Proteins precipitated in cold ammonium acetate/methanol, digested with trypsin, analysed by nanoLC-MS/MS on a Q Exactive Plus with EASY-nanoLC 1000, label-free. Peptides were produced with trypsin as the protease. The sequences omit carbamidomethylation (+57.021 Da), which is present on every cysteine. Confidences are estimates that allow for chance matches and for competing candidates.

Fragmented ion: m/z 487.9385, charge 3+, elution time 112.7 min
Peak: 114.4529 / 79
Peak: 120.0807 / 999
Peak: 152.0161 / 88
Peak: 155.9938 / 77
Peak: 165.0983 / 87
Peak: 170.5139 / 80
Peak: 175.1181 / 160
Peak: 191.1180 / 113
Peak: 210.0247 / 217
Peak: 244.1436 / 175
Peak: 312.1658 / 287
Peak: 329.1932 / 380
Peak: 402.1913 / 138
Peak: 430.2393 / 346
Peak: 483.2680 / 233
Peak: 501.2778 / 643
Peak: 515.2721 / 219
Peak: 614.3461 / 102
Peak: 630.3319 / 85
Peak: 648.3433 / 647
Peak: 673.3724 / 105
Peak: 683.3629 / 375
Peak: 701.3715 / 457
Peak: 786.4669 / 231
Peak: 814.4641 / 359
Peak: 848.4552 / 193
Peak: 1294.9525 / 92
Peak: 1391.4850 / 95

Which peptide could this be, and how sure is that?
MRNIVSLFATPGR - 99%

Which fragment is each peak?
175.1181 [y1], 329.1932 [y3], 165.0983 [y3++], 430.2393 [y4], 501.2778 [y5], 648.3433 [y6], 848.4552 [y8], 402.1913 [b3], 515.2721 [b4], 614.3461 [b5], 701.3715 [b6], 814.4641 [b7], 312.1658 [y3-NH3], 483.2680 [y5-H2O], 630.3319 [y6-H2O], 683.3629 [b6-H2O], 786.4669 [a7], 120.0807 [imm(F)]

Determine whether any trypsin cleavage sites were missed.
Yes: after R2 (1 in all).

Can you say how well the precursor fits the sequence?
The mass error is +1.0 ppm, as the calculated m/z is 487.9380.